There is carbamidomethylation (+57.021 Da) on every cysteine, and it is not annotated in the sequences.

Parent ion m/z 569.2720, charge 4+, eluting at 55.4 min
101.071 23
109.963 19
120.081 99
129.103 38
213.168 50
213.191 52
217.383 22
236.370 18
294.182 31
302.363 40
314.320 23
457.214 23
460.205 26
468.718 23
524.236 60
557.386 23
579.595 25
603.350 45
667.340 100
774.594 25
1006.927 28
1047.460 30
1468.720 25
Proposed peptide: KHGHNETDQPSFTQPLM(ox)YK
Chance of being right: 60%
Measured neutral mass: 2273.059 Da
Identified fragments:
101.071 23 immonium Q
109.963 19 ?
120.081 99 immonium F
129.103 38 y1-H2O
213.168 50 ?
213.191 52 ?
217.383 22 ?
236.370 18 ?
294.182 31 ?
302.363 40 ?
314.320 23 ?
457.214 23 y3
460.205 26 b8 2+
468.718 23 ?
524.236 60 b9 2+
557.386 23 ?
579.595 25 ?
603.350 45 y5-CH4SO
667.340 100 y5
774.594 25 ?
1006.927 28 ?
1047.460 30 b9
1468.720 25 ?

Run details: The sample analysed here came from Saccharomyces cerevisiae. Sample details: material: isolated mitochondria; extract: digitonin-solubilised protein complexes, blue native gel slice; fraction: gel slice 113. Digest: trypsin. Spectra were acquired on Orbitrap Exploris 480.